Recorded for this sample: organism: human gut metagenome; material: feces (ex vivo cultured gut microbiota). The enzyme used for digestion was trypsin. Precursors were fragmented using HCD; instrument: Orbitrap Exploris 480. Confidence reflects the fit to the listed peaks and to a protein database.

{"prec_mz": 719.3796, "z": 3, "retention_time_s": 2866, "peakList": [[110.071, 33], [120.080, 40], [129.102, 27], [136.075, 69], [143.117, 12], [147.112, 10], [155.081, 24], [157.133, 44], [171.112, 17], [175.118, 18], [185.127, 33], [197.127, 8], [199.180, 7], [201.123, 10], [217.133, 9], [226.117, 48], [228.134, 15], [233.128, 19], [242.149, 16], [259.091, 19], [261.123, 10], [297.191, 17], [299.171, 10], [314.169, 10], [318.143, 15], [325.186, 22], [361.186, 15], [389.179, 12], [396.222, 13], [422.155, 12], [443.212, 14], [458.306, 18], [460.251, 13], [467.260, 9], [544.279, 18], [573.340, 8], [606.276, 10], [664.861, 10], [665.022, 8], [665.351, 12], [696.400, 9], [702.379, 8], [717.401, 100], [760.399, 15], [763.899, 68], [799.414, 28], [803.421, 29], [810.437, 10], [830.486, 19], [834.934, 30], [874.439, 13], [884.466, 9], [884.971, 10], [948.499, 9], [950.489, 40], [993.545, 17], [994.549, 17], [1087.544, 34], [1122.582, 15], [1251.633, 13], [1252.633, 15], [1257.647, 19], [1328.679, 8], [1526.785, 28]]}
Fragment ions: 175.118 [y1]; 458.306 [y4]; 573.340 [y5]; 702.379 [y6]; 803.421 [y7]; 950.489 [y8]; 1087.544 [y9]; 544.279 [y9^2]; 1257.647 [y11]; 1328.679 [y12]; 1526.785 [y14]; 763.899 [y14^2]; 799.414 [y15^2]; 834.934 [y16^2]; 884.466 [y17^2]; 948.499 [y19^2]; 665.022 [y20^3]; 261.123 [b2]; 318.143 [b3]; 389.179 [b4]; 233.128 [a2]; 361.186 [a4]; 143.117 [internal AV-CO]; 155.081 [internal PG]; 171.112 [internal AV]; 226.117 [internal PGA]; 228.134 [internal GAV]; 242.149 [internal AVA]; 299.171 [internal GAVA]; 325.186 [internal PGAV]; 396.222 [internal PGAVA]; 467.260 [internal PGAVAA]; 110.071 [immonium H]; 120.080 [immonium F]; 136.075 [immonium Y]; 665.351 [y20^3 13C]; 884.971 [y17^2 13C]
Leading candidate: YPGAVAAPTAGLHFTEDLLGR (99%)
Modifications: none
Molecular formula: C98H150N26O29
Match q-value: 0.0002
Measured neutral mass: 2155.117 Da
Residues whose order the peaks leave open: P8-T9, G11-L12, L18-G20